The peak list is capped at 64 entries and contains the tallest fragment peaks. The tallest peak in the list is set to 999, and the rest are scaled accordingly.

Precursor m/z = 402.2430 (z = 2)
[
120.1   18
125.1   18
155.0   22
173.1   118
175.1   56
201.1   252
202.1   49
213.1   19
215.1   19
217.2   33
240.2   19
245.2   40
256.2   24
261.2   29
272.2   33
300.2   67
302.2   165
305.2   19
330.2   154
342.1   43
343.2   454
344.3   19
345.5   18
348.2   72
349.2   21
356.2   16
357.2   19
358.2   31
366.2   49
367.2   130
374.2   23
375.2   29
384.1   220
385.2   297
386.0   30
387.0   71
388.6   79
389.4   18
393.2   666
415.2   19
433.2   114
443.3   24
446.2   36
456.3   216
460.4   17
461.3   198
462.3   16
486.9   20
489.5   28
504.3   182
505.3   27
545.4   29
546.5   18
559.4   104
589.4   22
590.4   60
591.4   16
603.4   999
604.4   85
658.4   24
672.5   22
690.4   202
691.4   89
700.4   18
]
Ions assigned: y1 at 175.1; y3 at 343.2; y4 at 456.3; y5 at 603.4; y5++ at 302.2; y6 at 690.4; b2 at 201.1; b3 at 348.2; b4 at 461.3; b3-H2O at 330.2; b4-H2O at 443.3; a2 at 173.1; precursor-H2O++ at 393.2; b4 13C at 462.3; y5 13C at 604.4; y6 13C at 691.4
Suggested sequence: LSFLPAR - 0.98
Mods: none; Chemical formula: C38H62N10O9; Precursor error: +1.6 ppm; Share of listed intensity explained: 62%; Order not fixed by the main ion series: P5-A6

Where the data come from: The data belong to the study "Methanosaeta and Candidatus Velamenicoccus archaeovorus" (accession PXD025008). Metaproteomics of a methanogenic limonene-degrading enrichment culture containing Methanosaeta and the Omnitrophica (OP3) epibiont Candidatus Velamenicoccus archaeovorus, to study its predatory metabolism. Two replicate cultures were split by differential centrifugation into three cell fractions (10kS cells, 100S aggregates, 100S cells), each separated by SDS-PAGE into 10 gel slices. Experimental condition: run type: fraction series; organism: Methanosaeta and Candidatus Velamenicoccus archaeovorus (enrichment culture); material: cells; medium: methanogenic medium with limonene as carbon source; extract: 10 000 S pellet (10kS cells); fraction: gel slice 01. The protease here was trypsin. Precursors were fragmented using CID; instrument: LTQ Orbitrap Velos. Fragment m/z values are accurate only to about 0.5.